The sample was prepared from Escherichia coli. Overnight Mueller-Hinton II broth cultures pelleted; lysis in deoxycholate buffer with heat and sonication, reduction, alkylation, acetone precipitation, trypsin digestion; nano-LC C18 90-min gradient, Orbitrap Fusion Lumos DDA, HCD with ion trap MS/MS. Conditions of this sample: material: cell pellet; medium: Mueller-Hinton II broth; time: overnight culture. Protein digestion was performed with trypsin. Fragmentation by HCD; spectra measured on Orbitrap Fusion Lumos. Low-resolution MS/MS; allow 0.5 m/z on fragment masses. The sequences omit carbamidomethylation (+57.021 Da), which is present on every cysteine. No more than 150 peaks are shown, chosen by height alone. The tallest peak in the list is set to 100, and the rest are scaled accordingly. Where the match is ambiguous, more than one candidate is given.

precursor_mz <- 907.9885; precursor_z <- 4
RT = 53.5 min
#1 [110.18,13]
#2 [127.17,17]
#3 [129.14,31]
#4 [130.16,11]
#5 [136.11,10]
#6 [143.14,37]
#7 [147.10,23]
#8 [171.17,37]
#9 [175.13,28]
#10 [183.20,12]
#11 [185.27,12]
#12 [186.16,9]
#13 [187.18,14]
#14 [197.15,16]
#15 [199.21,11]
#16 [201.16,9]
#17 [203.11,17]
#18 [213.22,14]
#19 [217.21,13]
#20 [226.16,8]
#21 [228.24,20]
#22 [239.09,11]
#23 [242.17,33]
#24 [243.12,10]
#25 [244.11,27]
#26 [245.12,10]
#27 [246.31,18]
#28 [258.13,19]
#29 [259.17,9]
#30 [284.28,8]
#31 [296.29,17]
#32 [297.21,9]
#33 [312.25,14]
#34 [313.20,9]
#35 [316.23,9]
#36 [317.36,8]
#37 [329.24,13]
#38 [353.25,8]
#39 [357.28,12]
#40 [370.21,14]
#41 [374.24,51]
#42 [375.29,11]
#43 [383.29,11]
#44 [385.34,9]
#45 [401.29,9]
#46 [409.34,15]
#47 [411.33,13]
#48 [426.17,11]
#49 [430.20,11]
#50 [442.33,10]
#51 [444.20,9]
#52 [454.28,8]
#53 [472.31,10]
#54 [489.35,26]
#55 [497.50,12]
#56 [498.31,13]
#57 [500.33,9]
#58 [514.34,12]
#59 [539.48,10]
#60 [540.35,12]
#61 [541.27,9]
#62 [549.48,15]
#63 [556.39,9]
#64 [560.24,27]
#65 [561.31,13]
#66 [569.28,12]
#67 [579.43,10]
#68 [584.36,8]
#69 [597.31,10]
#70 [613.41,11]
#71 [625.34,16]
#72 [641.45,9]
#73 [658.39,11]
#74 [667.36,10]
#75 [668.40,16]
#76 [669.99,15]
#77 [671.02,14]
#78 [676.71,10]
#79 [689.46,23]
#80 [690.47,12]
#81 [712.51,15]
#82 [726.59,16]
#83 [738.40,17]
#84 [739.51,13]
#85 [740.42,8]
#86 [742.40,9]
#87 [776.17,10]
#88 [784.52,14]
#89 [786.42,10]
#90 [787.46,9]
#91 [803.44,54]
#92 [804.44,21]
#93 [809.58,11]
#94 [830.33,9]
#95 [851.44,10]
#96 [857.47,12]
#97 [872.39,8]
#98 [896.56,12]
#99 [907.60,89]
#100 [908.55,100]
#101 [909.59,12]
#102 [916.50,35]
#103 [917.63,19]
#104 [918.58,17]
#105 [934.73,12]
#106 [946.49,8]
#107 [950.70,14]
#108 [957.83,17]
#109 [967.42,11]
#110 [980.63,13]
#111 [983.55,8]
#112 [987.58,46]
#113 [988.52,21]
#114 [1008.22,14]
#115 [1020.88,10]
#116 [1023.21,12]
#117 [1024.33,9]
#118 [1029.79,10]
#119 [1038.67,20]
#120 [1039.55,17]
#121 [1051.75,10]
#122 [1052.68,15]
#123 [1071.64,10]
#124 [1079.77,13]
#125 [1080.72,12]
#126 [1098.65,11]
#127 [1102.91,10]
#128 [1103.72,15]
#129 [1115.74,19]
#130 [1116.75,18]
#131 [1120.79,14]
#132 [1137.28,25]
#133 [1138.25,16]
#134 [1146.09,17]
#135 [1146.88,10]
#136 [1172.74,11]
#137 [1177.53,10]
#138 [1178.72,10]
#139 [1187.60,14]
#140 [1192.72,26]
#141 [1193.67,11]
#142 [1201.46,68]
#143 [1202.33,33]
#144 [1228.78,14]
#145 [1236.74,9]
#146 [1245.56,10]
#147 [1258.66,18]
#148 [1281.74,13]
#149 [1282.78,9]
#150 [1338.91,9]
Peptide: VAGEALSRPVVSDGLVLIHTSNGQLQALNEADGAVK
Est. probability: 0.99
Modifications: none | Chemical formula: C156H262N46O53 | Precursor mass error: +0.8 ppm | Backbone bonds with an ion: 21 of 35 | Protein match: Outer membrane protein assembly factor BamB (bamB, P77774) | Residues: 147-182 | Taxon: Escherichia coli
Ion assignments: 147.10: y(1) +K, 246.31: y(2) +V, 374.24: y(4) +GA, 489.35: y(5) +D, 560.24: y(6) +A, 689.46: y(7) +E, 803.44: y(8) +N, 916.50: y(9) +L, 987.58: y(10) +A, 1228.78: y(12) +LQ, 983.55: y(19)^2+, 171.17: b(2) +VA, 784.52: b(8), 980.63: b(10) +PV, 540.35: b(11)^2+ +V, 1281.74: b(13) +SD, 726.59: b(15)^2+ +GL, 776.17: b(16)^2+ +V, 957.83: b(19)^2+ +LIH, 1008.22: b(20)^2+ +T, 1137.28: b(23)^2+ +SNG, 1201.46: b(24)^2+ +Q, 129.14: y(1)-18, 472.31: y(5)-17, 786.42: y(8)-17, 143.14: a(2), 228.24: b(3) or y(2)-18, 357.28: b(4) or y(4)-17, 110.18: imm. H, 375.29: y(4) iso1, 561.31: y(6) iso1, 690.47: y(7) iso1, 804.44: y(8) iso1, 917.63: y(9) iso1, 988.52: y(10) iso1, 1282.78: b(13) iso1